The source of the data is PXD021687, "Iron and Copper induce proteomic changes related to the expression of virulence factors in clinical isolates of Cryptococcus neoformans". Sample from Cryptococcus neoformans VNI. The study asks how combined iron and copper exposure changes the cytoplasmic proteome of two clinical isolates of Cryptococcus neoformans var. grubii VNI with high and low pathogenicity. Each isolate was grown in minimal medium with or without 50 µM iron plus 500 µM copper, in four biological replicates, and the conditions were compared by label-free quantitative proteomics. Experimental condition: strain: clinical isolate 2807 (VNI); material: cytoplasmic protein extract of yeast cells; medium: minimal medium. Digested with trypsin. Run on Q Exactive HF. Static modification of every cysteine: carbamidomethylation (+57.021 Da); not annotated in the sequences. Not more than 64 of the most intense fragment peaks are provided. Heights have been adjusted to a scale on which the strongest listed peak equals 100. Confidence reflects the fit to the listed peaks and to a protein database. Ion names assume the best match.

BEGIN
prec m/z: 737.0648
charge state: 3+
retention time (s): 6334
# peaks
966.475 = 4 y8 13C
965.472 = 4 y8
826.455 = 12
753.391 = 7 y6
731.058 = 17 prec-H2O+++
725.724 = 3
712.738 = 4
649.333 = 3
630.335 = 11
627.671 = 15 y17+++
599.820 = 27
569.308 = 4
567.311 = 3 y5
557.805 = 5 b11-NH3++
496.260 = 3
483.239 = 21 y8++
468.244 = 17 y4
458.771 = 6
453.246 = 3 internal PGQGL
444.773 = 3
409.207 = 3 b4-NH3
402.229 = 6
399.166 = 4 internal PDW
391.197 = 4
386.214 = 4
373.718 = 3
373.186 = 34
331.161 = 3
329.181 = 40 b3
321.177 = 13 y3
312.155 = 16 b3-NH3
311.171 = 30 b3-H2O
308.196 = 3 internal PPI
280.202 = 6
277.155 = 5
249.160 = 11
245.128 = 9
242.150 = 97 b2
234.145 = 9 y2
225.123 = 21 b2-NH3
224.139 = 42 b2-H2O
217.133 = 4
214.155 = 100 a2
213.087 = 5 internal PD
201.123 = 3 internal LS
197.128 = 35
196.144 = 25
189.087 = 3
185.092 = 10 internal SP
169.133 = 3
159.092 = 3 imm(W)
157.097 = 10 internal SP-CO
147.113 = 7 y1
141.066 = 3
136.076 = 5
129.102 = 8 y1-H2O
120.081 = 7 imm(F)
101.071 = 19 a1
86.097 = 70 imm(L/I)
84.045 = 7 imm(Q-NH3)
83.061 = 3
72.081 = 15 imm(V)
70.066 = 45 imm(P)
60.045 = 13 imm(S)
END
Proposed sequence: QLSPPIRPGQGLPDWVFSSK 0.90
Mods: none
Elemental formula: C102H157N27O28
Calculated mass: 2208.1691 Da
Error: +1.6 ppm
Species: Cryptococcus neoformans
Order taken from the database: Q1-L2, P4-L12, P13-D14
Probable second peptide in the scan: YLPFQPVPFPNR, charge 2, m/z 737.90; its peaks: 277.155: b2, 386.214: y3, 630.335: y5, 649.333: b5, 826.455: y7